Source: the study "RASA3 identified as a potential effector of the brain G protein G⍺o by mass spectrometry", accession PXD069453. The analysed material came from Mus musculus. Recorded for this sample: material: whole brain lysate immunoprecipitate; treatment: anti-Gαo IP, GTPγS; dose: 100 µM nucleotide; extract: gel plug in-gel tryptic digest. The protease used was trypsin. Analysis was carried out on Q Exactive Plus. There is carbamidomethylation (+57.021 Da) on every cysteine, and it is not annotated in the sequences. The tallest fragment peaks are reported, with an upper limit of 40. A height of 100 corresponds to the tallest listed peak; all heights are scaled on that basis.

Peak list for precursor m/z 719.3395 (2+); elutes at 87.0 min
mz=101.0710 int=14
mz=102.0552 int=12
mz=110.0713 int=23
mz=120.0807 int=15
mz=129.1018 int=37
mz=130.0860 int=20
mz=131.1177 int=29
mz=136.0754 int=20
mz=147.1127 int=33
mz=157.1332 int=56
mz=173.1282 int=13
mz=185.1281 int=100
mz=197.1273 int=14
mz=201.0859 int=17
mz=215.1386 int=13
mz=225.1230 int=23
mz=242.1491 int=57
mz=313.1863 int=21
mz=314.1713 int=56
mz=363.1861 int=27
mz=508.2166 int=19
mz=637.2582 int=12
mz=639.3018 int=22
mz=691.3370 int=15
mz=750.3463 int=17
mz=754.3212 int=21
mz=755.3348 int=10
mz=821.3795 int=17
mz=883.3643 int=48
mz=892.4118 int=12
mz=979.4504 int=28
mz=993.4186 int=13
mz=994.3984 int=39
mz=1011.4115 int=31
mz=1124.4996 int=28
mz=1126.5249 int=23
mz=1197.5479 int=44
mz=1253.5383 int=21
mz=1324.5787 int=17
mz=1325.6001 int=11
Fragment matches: [(147.11, "y1"), (363.19, "y3"), (639.30, "y5"), (754.32, "y6"), (883.36, "y7"), (1011.41, "y8"), (1124.50, "y9"), (1253.54, "y10"), (1324.58, "y11"), (185.13, "b2"), (314.17, "b3"), (129.10, "y1-H2O"), (130.09, "y1-NH3"), (993.42, "y8-H2O"), (994.40, "y8-NH3"), (157.13, "a2"), (201.09, "int AE"), (242.15, "int LQ"), (101.07, "immonium Q"), (102.06, "immonium E"), (120.08, "immonium F")]
Putative peptide: IAELQEDFESEK - 99%
Formula: C62H96N14O25 | Calculated mass: 1436.6671 Da | Precursor mass error: -1.8 ppm | Backbone bonds with an ion: 9 of 11 | From protein: Myosin-10 (Myh10, Q61879) | Neutral mass: 1436.664 Da | Peptide ends: one end was not made by the enzyme | Stretches of unproven order: F8-E9, S10-E11